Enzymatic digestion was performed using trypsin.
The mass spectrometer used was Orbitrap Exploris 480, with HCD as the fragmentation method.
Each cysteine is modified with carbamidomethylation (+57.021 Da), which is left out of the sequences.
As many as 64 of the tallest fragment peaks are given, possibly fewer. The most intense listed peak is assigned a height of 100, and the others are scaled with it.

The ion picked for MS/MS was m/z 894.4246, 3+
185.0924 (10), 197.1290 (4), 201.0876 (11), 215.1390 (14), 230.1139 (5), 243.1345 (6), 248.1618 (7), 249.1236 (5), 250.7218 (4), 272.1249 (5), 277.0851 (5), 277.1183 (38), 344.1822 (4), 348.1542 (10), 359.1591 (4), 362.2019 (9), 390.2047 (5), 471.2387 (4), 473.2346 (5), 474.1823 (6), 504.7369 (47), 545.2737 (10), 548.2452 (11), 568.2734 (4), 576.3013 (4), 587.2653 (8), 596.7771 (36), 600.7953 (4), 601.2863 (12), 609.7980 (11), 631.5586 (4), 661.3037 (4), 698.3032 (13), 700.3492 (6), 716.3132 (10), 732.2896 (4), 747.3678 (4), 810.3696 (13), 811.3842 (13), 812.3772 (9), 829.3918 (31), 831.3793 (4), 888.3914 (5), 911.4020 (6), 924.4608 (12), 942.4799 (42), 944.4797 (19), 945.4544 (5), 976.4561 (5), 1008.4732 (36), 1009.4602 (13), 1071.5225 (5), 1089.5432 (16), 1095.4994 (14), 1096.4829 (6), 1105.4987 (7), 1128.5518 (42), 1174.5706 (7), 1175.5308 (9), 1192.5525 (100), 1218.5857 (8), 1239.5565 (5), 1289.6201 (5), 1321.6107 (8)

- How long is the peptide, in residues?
  Number of residues: 24.

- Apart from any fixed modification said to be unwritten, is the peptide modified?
  Yes. Reportable: oxidation on M19.

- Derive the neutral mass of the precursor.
  From (m/z − 1.00728) × 3 we get 2680.252 Da.

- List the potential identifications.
  EITQEDLIFEAAEPSPTSM(+15.99)DVNTK
Confidence: very strong, 99%
Close rivals: none close

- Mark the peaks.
  248.1618 → y2
362.2019 → y3
576.3013 → y5
810.3696 → y7
911.4020 → y8
1008.4732 → y9
504.7369 → y9 2+
1095.4994 → y10
548.2452 → y10 2+
1192.5525 → y11
596.7771 → y11 2+
1321.6107 → y12
661.3037 → y12 2+
1105.4987 → y20 2+
243.1345 → b2
344.1822 → b3
601.2863 → b5
716.3132 → b6
829.3918 → b7
942.4799 → b8
1089.5432 → b9
1218.5857 → b10
1289.6201 → b11
1128.5518 → y11-CH4SO
1175.5308 → y11-NH3
698.3032 → b6-H2O
811.3842 → b7-H2O
812.3772 → b7-NH3
924.4608 → b8-H2O
1071.5225 → b9-H2O
215.1390 → a2
185.0924 → internal PS
201.0876 → internal EA
230.1139 → internal TQ
249.1236 → internal FE-CO
272.1249 → internal EAA
277.1183 → internal FE
348.1542 → internal FEA
359.1591 → internal TQE
390.2047 → internal IFE
474.1823 → internal TQED